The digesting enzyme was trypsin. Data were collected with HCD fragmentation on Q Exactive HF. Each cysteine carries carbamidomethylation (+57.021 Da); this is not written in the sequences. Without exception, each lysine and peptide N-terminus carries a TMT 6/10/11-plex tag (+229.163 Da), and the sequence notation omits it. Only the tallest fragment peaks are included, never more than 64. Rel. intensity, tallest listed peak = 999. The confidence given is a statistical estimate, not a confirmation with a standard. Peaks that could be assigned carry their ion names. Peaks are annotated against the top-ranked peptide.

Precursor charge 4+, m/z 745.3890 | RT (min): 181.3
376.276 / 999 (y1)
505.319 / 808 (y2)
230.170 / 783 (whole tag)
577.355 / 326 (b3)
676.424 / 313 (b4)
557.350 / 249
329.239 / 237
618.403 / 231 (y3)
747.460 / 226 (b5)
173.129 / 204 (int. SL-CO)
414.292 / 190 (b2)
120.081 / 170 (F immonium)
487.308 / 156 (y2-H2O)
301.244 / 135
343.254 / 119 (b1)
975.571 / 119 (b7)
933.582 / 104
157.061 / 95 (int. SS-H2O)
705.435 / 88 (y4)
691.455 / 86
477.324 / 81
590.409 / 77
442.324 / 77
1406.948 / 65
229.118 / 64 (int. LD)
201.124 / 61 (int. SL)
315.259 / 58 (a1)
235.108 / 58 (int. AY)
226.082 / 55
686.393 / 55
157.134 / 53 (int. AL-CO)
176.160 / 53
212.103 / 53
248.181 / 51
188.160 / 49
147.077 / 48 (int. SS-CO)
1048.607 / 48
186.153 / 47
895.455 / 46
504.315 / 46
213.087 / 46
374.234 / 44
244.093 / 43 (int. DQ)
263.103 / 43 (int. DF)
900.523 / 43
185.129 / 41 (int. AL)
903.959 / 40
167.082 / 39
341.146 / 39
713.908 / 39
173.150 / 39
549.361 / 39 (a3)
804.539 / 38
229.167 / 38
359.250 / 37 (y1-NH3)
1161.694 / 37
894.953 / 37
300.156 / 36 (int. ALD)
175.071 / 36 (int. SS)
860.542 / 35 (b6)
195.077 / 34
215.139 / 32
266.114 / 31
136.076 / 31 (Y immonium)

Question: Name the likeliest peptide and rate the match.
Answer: LAYVALDFDQEM[Oxidation]QTAASSSSLEK (0.90)

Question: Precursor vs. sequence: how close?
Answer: The m/z should be 745.3822 in theory, so the error is +9.1 ppm.